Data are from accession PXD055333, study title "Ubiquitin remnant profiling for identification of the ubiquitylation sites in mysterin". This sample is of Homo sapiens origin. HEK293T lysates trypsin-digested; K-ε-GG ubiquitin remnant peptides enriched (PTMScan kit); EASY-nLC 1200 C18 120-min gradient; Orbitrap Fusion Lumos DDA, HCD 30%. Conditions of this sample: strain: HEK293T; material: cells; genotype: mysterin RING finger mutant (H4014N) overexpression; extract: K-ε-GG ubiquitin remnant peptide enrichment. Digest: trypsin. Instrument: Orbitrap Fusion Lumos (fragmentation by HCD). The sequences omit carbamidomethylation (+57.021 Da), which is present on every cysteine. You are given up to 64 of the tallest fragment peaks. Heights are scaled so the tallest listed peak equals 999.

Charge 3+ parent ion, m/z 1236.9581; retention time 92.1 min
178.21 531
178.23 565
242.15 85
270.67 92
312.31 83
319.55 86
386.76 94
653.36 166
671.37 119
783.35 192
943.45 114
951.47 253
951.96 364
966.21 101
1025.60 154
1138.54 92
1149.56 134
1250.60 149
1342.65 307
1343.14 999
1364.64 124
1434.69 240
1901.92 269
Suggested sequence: STLQQLLQLPQGEEEIPEQIANTETTEDVK(gg)GR - 60%
Precursor neutral mass: 3707.852 Da
Interpreted peaks: 951.96 y16++ isotope, 1342.65 y23++, 1901.92 y16, 951.47 y16++, 1434.69 y12, 653.36 b6-H2O, 1025.60 b9, 671.37 b6